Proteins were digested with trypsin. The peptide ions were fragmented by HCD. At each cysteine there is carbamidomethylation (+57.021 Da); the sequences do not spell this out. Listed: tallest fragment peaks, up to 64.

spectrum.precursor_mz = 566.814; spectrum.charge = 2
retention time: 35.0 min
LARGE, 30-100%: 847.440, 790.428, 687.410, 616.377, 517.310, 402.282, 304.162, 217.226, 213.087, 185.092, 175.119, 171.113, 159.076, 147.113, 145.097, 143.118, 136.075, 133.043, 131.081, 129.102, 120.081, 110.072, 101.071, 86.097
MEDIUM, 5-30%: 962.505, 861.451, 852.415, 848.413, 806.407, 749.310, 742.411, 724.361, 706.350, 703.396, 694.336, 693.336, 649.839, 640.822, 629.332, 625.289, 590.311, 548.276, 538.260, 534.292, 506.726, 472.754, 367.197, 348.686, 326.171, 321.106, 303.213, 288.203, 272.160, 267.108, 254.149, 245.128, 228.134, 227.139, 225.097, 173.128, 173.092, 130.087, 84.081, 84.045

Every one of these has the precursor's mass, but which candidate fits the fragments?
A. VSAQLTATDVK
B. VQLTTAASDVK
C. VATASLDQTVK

C
Matches (b and y ions) = 1 for A, 3 for B and 7 for C.

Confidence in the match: firm, 99%
Peak annotations: y1+ (147.11), y5+ (590.31), y6+ (703.40), y7+ (790.43), y9+ (962.51), b2+ (171.11), b3+ (272.16), y1-H2O+ (129.10), y1-NH3+ (130.09), y9-H2O++ (472.75), b3-H2O+ (254.15), a2+ (143.12), imm(Q-NH3) (84.05), imm(K-NH3) (84.08), imm(L/I) (86.10), imm(Q) (101.07)